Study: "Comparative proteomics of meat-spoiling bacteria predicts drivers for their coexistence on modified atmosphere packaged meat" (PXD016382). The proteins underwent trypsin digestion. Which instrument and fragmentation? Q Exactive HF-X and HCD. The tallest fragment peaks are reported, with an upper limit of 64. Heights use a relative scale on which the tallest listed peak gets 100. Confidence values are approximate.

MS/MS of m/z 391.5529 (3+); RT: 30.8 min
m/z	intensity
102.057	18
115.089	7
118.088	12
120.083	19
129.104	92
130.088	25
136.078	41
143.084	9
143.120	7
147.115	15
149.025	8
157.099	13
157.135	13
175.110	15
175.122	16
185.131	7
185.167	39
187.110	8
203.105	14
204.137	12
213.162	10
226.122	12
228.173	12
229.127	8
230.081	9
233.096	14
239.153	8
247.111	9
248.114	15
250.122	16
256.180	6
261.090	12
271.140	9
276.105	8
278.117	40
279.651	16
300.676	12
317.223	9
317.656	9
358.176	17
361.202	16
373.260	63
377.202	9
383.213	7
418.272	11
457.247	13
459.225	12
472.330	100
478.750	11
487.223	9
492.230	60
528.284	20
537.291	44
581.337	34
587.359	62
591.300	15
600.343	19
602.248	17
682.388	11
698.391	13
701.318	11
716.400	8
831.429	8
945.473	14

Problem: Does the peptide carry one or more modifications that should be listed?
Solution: No, none.

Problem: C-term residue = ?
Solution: The residue is valine (V).

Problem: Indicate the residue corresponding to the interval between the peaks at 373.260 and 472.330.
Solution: The residue mass of valine (V) is 99.068, which matches the gap of 99.070.

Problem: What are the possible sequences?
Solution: VKNDEDVRVV (secure, 99%)

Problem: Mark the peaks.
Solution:
| m/z | ion |
|---|---|
| 102.06 | Imm-E |
| 118.09 | y1 |
| 228.17 | b2 |
| 229.13 | b4^2 |
| 358.18 | internal KND |
| 373.26 | y3 |
| 457.25 | b4 |
| 472.33 | y4 |
| 478.75 | b8^2 |
| 487.22 | internal KNDE |
| 528.28 | b9^2 |
| 537.29 | y9^2 |
| 587.36 | y5 |
| 698.39 | y6-H2O |
| 701.32 | b6 |
| 716.40 | y6 |
| 831.43 | y7 |
| 945.47 | y8 |

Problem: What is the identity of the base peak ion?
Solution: The peak at m/z 472.330 is assigned to y4, which represents the last 4 residues (VRVV), charge 1+.

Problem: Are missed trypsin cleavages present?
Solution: 2 (after K2 and R8).

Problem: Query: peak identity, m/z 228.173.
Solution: The ion at m/z 228.173 is b2, corresponding to the first 2 residues (VK), charge 1+.